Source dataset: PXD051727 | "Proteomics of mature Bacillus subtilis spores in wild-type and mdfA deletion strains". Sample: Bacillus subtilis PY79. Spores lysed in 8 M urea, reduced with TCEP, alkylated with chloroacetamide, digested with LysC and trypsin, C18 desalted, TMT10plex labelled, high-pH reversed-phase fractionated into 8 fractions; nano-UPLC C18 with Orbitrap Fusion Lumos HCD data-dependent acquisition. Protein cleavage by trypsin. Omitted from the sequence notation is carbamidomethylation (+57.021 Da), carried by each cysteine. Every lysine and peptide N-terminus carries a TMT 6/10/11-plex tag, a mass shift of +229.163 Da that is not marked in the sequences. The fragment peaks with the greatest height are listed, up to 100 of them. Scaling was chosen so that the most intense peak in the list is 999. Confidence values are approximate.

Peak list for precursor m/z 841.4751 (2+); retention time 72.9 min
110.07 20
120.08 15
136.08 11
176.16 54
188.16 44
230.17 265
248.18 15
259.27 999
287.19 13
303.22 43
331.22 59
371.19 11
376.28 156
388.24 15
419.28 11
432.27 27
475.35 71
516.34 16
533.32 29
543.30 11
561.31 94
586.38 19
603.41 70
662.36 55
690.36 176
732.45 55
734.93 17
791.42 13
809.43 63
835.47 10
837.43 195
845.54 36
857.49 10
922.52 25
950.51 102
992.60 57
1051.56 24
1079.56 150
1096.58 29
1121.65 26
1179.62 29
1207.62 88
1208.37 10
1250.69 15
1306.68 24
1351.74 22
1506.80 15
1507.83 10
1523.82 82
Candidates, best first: {"TTEEFLEQVK": "99%"}
PTMs: only the fixed ones
Calculated monoisotopic mass: 1680.9340 Da
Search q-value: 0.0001
From protein: Uncharacterized isochorismatase family protein YwoC (ywoC, P94573)
Protein positions: 180-189
Residues whose order the peaks leave open: none
Fragment ions:
imm. F	120.08
tag ion	230.17
a1	303.22
b1	331.22
int LEQ	371.19
y1	376.28
b2	432.27
y2	475.35
a3	533.32
b3-18	543.30
b3	561.31
y3-17	586.38
y3	603.41
a4	662.36
b4	690.36
y4	732.45
a5	809.43
b5	837.43
y5	845.54
a6	922.52
b6	950.51
y6	992.60
a7	1051.56
b7	1079.56
y7	1121.65
a8	1179.62
b8	1207.62
y8	1250.69
b9	1306.68
y9	1351.74